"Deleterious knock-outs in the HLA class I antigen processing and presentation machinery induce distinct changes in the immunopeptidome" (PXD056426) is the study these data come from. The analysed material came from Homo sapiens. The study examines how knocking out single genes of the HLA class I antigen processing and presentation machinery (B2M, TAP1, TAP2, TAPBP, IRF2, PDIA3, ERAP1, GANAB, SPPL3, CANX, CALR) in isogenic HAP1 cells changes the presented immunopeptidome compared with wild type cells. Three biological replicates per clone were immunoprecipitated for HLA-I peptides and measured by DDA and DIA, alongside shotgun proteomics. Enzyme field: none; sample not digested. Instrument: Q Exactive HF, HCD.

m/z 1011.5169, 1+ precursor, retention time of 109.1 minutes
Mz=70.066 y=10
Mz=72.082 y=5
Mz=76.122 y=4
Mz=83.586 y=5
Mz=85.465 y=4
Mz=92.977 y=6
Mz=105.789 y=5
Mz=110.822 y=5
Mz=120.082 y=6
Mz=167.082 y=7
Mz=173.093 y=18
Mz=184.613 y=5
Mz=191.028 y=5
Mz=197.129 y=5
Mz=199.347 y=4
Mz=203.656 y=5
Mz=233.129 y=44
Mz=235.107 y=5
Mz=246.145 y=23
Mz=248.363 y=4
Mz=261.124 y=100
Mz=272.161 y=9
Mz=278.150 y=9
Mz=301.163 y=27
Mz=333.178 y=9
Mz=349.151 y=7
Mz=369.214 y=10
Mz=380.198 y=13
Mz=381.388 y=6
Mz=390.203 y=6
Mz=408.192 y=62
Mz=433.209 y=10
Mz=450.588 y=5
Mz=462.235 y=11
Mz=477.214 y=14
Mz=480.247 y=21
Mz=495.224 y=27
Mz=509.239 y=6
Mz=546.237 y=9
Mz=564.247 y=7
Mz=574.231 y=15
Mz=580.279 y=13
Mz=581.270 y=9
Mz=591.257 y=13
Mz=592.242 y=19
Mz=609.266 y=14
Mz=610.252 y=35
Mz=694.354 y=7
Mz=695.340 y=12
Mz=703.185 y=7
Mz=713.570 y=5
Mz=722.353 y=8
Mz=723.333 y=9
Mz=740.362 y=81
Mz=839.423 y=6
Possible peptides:
1) TAVPYFSNL (confidence 99%)
PTMs: none
Chemical formula: C48H70N10O14
Calculated mass: 1010.5073 Da
Precursor error: +2.3 ppm
Explained intensity: 41%
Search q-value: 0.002
Species: Homo sapiens
Precursor neutral mass: 1010.510 Da
Order not shown by the fragments: T1-A2, N8-L9
Peak identities:
* 70.066 = imm P
* 72.082 = imm V
* 120.082 = imm F
* 173.093 = b2
* 246.145 = y2
* 272.161 = b3
* 333.178 = y3
* 349.151 = internal FSN
* 369.214 = b4
* 408.192 = internal PYF
* 462.235 = y4-H2O
* 480.247 = y4
* 495.224 = internal PYFS
* 609.266 = internal PYFSN
* 722.353 = y6-H2O
* 723.333 = y6-NH3
* 740.362 = y6